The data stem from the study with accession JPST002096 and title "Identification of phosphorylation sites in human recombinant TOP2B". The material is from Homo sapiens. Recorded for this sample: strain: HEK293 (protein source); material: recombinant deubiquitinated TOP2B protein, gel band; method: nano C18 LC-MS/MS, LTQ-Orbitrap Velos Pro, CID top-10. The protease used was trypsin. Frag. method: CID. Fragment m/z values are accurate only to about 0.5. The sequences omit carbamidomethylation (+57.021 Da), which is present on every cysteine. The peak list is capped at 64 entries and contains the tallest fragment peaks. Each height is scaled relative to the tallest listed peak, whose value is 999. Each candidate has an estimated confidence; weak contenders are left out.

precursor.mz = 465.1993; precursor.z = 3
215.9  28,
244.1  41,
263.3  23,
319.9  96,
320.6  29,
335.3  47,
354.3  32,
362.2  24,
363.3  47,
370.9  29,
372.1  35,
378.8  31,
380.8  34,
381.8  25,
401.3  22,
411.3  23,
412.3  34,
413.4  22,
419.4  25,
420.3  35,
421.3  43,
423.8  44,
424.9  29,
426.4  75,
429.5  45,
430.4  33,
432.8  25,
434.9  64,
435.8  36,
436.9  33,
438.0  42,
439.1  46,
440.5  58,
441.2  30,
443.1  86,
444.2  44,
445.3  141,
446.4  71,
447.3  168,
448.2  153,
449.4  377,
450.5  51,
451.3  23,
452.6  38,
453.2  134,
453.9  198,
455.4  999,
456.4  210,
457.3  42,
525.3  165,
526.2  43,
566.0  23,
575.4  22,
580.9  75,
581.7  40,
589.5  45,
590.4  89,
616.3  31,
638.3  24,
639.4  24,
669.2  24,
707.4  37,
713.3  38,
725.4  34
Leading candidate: SKAEAESLYQSK, carrying an iron(III) ion in place of three protons (+52.911 Da) at an undetermined site
P(correct): 90%
From protein: Keratin, type II cytoskeletal 1 (KRT1, P04264) | Protein positions: 365-376 | Protein's organism: Homo sapiens
Peaks accounted for:
215.9  28 unassigned,
244.1  41 unassigned,
263.3  23 unassigned,
319.9  96 y(5)^2,
320.6  29 unassigned,
335.3  47 unassigned,
354.3  32 unassigned,
362.2  24 y(3),
363.3  47 unassigned,
370.9  29 unassigned,
372.1  35 unassigned,
378.8  31 unassigned,
380.8  34 unassigned,
381.8  25 unassigned,
401.3  22 unassigned,
411.3  23 unassigned,
412.3  34 unassigned,
413.4  22 unassigned,
419.4  25 unassigned,
420.3  35 unassigned,
421.3  43 unassigned,
423.8  44 unassigned,
424.9  29 unassigned,
426.4  75 unassigned,
429.5  45 unassigned,
430.4  33 unassigned,
432.8  25 unassigned,
434.9  64 unassigned,
435.8  36 unassigned,
436.9  33 unassigned,
438.0  42 unassigned,
439.1  46 unassigned,
440.5  58 unassigned,
441.2  30 unassigned,
443.1  86 unassigned,
444.2  44 unassigned,
445.3  141 y(7)-18^2,
446.4  71 unassigned,
447.3  168 unassigned,
448.2  153 unassigned,
449.4  377 unassigned,
450.5  51 unassigned,
451.3  23 unassigned,
452.6  38 unassigned,
453.2  134 unassigned,
453.9  198 unassigned,
455.4  999 unassigned,
456.4  210 unassigned,
457.3  42 unassigned,
525.3  165 y(4),
526.2  43 y(4)+i,
566.0  23 unassigned,
575.4  22 unassigned,
580.9  75 unassigned,
581.7  40 unassigned,
589.5  45 unassigned,
590.4  89 unassigned,
616.3  31 unassigned,
638.3  24 y(5),
639.4  24 unassigned,
669.2  24 b(6),
707.4  37 unassigned,
713.3  38 unassigned,
725.4  34 y(6)